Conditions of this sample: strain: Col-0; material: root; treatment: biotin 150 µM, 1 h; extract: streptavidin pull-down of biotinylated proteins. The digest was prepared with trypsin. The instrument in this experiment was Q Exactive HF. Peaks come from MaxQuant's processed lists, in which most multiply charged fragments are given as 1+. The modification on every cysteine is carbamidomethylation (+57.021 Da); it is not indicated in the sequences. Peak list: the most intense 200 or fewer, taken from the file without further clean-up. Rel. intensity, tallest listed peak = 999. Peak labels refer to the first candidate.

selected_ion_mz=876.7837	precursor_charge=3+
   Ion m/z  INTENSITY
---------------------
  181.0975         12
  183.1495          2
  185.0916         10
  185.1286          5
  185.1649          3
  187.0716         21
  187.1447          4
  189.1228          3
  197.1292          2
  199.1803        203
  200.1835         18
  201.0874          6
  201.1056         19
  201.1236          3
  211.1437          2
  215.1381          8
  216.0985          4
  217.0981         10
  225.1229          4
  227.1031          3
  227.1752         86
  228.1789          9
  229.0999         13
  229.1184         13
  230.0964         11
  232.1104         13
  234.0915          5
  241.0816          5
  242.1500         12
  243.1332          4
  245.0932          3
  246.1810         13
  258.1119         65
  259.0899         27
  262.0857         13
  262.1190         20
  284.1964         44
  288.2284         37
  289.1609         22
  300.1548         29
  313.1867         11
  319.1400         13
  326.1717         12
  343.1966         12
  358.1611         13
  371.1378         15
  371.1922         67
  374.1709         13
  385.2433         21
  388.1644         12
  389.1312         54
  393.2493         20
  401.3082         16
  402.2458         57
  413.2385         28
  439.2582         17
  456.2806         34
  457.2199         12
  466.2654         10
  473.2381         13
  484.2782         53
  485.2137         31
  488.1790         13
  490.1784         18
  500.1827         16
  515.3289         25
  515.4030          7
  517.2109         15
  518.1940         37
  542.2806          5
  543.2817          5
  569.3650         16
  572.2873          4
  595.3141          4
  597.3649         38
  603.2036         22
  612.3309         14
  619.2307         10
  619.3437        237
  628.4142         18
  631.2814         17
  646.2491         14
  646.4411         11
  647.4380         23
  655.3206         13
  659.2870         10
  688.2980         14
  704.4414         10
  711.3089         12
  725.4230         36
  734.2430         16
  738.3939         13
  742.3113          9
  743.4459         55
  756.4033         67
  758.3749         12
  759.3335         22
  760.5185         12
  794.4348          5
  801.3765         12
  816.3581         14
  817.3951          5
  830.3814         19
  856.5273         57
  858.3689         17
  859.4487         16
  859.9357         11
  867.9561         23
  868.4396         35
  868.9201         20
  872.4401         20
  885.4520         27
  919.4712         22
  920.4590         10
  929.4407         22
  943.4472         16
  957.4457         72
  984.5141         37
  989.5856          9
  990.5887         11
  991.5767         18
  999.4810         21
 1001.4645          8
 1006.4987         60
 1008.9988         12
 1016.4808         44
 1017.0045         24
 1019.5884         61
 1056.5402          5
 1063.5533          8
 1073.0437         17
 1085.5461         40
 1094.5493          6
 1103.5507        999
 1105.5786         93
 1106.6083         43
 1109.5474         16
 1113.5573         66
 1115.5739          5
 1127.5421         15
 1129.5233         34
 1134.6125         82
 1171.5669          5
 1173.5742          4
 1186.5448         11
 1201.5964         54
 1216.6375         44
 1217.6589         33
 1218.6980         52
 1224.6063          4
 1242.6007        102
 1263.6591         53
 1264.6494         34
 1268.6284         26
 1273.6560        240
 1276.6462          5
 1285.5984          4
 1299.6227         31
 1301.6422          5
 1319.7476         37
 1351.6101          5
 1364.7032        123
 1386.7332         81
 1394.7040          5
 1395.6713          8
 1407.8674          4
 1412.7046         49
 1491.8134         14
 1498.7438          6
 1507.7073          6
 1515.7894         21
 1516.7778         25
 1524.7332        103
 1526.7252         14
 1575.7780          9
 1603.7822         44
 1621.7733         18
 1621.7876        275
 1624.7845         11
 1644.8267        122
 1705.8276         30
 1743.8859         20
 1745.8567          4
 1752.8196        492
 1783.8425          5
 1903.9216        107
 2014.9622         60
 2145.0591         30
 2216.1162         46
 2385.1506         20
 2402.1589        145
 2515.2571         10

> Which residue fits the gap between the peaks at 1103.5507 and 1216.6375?
The residue mass of leucine or isoleucine (L/I) is 113.0841, which matches the gap of 113.0868.

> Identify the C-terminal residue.
Lysine (K).

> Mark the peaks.
246.1810 y2, 393.2493 y3, 197.1292 y3++, 619.3437 y5, 756.4033 y6, 919.4712 y7, 1006.4987 y8, 1103.5507 y9, 1216.6375 y10, 1273.6560 y11, 1386.7332 y12, 1515.7894 y13, 1644.8267 y14, 1743.8859 y15, 872.4401 y15++, 1903.9216 y16, 1016.4808 y17++, 2145.0591 y18, 1073.0437 y18++, 2216.1162 y19, 2402.1589 y21, 1201.5964 y21++, 2515.2571 y22, 227.1752 b2, 284.1964 b3, 413.2385 b4, 484.2782 b5, 597.3649 b6, 725.4230 b7, 885.4520 b8, 984.5141 b9, 1113.5573 b10, 1242.6007 b11, 1412.7046 b13, 738.3939 y6-H2O, 1085.5461 y9-H2O, 543.2817 y9-H2O++, 1498.7438 y13-NH3, 943.4472 y16-H2O++, 2014.9622 y17-NH3, 2385.1506 y21-NH3, 466.2654 b5-H2O, 1224.6063 b11-H2O, 1394.7040 b13-H2O, 1395.6713 b13-NH3, 1109.5474 b20-H2O++, 199.1803 a2, 385.2433 a4, 456.2806 a5, 569.3650 a6, 183.1495 int. LP-CO, 185.0916 int. PS, 185.1286 int. AL, 187.0716 int. GE, 201.0874 int. EA, 201.1236 int. VE-CO, 211.1437 int. LP, 215.1381 int. EL-CO, 225.1229 int. EL-H2O, 227.1031 int. PE, 229.1184 int. VE, 241.0816 int. EE-H2O, 242.1500 int. LQ, 243.1332 int. EL, 259.0899 int. EE, 300.1548 int. LGE, 313.1867 int. ALQ, 358.1611 int. VEE, 371.1922 int. LGEA, 374.1709 int. PEF, 388.1644 int. QCV, 473.2381 int. PEFV, 485.2137 int. PSYH, 517.2109 int. QCVE, 518.1940 int. CVEE, 711.3089 int. PSYHPE, 200.1835 a2 M+1, 228.1789 b2 M+1

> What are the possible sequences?
1) LLGEALQCVEELGLPSYHPEFVK (0.99)